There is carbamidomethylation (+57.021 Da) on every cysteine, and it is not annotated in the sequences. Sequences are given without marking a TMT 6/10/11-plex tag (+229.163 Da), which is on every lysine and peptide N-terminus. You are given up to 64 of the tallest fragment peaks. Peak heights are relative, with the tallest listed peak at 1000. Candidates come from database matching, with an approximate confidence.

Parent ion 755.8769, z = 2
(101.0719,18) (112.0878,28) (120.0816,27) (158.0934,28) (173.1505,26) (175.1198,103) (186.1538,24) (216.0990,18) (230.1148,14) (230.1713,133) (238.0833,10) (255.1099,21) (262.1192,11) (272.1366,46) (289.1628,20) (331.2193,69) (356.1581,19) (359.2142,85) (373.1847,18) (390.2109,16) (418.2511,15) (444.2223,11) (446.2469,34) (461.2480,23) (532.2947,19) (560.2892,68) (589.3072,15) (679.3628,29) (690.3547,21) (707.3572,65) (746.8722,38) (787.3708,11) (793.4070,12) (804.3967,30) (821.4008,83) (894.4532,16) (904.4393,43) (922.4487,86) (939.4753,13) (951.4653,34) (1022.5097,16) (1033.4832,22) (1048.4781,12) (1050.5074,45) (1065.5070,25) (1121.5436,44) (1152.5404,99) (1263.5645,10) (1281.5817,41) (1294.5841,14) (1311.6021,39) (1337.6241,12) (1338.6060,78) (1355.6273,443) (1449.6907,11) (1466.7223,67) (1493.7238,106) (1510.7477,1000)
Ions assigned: 175.1198 = y1 +R, 289.1628 = y2 +N, 390.2109 = y3 +T, 461.2480 = y4 +A, 589.3072 = y5 +Q, 690.3547 = y6 +T, 804.3967 = y7 +N, 951.4653 = y8 +F, 1065.5070 = y9 +N, 1152.5404 = y10 +S, 359.2142 = b1 +E, 446.2469 = b2 +S, 560.2892 = b3 +N, 707.3572 = b4 +F, 821.4008 = b5 +N, 922.4487 = b6 +T, 1050.5074 = b7 +Q, 1121.5436 = b8 +A, 158.0934 = y1-NH3, 272.1366 = y2-NH3, 373.1847 = y3-NH3, 444.2223 = y4-NH3, 787.3708 = y7-NH3, 1048.4781 = y9-NH3, 904.4393 = b6-H2O, 1033.4832 = b7-NH3, 331.2193 = a1, 418.2511 = a2, 532.2947 = a3, 679.3628 = a4, 793.4070 = a5, 894.4532 = a6, 1022.5097 = a7, 746.8722 = prec-H2O^2, 1510.7477 = prec, 101.0719 = Q immonium, 112.0878 = R-NH3 immonium, 120.0816 = F immonium, 230.1713 = intact tag
ID: ESNFNTQATNR
Estimated confidence: 99%
Formula: C59[13C]4H100N19[15N]O23
Monoisotopic mass: 1509.7375 Da
Error: +1.2 ppm
Matched intensity: 72%
From protein: Lysozyme C (LYZ, P00698)

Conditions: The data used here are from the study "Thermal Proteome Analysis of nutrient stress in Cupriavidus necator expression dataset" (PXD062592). The sample under study is from Cupriavidus necator H16. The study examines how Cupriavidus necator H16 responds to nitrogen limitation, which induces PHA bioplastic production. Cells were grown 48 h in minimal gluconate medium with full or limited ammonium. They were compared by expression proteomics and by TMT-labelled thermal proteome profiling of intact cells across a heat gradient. Recorded for this sample: strain: H16; material: cells. The proteins had been digested by trypsin. Mass spectrometer used: Q Exactive. Fragments with a clear isotope pattern were recalculated as singly charged ions.